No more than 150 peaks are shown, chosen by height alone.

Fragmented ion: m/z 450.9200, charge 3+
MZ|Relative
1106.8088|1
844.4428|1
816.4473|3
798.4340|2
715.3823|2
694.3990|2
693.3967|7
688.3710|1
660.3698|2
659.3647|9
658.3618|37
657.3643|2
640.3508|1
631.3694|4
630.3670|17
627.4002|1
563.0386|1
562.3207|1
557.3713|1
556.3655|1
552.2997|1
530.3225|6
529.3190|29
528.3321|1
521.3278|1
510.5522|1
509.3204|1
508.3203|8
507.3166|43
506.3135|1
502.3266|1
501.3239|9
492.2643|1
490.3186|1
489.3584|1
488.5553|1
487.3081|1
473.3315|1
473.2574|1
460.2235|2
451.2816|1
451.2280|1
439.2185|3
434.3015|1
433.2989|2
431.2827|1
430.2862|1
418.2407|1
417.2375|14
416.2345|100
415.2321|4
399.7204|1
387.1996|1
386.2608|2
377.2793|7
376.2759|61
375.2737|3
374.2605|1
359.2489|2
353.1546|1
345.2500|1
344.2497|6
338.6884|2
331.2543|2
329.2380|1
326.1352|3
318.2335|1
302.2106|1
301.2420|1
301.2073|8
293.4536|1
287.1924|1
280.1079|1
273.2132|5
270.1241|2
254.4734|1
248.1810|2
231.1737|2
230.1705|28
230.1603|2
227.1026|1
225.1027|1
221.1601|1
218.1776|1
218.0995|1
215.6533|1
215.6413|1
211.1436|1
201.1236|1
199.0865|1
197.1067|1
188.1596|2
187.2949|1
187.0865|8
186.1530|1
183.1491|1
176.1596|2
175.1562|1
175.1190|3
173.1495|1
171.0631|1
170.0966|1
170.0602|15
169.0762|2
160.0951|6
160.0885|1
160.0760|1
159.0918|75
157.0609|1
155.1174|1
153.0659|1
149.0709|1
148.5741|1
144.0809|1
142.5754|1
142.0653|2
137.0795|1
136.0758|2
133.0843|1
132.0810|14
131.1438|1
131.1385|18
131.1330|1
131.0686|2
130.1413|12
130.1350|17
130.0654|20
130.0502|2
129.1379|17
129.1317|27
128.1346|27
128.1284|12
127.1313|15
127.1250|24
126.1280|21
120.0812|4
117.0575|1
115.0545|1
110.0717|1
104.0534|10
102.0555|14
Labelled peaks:
  376.2759 y1+
  507.3166 y2+
  693.3967 y3+
  301.2073 b1+
  416.2345 b2+
  529.3190 b3+
  658.3618 b4+
  844.4428 b5+
  359.2489 y1-NH3+
  338.6884 y3-NH3++
  640.3508 b4-H2O+
  273.2132 a1+
  501.3239 a3+
  630.3670 a4+
  816.4473 a5+
  102.0555 imm(E)
  104.0534 imm(M)
  159.0918 imm(W)
  230.1705 intact tag
  126.1280 reporter ion
  127.1250 reporter ion
  127.1313 reporter ion
  128.1284 reporter ion
  128.1346 reporter ion
  129.1317 reporter ion
  129.1379 reporter ion
  130.1350 reporter ion
  130.1413 reporter ion
  131.1330 reporter ion
  131.1385 reporter ion
  131.1438 reporter ion
  160.0951 imm(W) iso1
  231.1737 intact tag iso1
  302.2106 b1+ iso1
  377.2793 y1+ iso1
  417.2375 b2+ iso1
  418.2407 b2+ iso2
  502.3266 a3+ iso1
  508.3203 y2+ iso1
  509.3204 y2+ iso2
  530.3225 b3+ iso1
  631.3694 a4+ iso1
  659.3647 b4+ iso1
  660.3698 b4+ iso2
  694.3990 y3+ iso1
First choice: (tmt)-ADLEWMK(tmt) [0.90]
Mods: a TMT 6/10/11-plex tag on the N-terminus and a TMT 6/10/11-plex tag on K7
Formula: C56[13C]8H101N11[15N]2O16S
Explained intensity: 82%
Bond coverage: 6 of 6
From protein: Nebulin (Neb, A0A571BF58)

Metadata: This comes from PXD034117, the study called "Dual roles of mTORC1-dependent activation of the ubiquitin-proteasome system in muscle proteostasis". The sample is from Mus musculus. Recorded for this sample: material: skeletal muscle. Protein digestion was performed with trypsin. What were the spectra measured on? Q Exactive HF.